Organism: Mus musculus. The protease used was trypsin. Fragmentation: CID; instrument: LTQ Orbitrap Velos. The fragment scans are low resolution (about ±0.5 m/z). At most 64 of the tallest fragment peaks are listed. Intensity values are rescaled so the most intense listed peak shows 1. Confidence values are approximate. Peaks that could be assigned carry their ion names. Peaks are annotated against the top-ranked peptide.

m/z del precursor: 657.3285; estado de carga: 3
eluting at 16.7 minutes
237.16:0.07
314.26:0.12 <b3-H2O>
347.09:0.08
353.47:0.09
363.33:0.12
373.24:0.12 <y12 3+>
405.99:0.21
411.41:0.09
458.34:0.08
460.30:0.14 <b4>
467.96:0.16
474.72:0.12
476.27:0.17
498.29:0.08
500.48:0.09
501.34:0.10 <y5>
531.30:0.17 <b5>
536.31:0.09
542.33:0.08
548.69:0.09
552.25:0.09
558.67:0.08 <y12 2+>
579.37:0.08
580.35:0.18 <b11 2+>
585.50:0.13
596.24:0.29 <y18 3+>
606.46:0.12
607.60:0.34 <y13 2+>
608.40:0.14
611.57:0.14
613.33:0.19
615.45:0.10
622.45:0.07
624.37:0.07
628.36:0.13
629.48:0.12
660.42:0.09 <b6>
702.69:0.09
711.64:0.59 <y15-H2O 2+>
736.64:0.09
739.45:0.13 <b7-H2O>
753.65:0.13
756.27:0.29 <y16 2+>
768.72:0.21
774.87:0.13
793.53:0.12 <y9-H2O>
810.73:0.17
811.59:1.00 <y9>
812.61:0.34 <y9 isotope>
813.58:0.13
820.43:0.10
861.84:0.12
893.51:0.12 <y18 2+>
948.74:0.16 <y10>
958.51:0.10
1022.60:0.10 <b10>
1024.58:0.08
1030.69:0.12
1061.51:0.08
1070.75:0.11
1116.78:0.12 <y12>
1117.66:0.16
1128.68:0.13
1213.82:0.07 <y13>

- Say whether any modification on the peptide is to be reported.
  Yes; oxidation on M3 and a heavy SILAC label on K20.

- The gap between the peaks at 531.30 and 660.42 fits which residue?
  gap=129.12; residue=glutamate (E); residue mass=129.04

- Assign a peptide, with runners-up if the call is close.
  SPM[Oxidation]QAEPPPAHPAAAASTSK[Label:13C(6)15N(2)] 99%

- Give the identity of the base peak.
  That peak, m/z 811.59, is y9: the last 9 residues (PAAAASTSK), charge 1+.

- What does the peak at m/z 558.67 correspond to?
  Ion: y12 2+. m/z: 558.67. Corresponds to the last 12 residues (PAHPAAAASTSK), charge 2+.

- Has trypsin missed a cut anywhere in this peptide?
  There are none.

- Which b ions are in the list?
  b4, b5, b6, b10 and b11.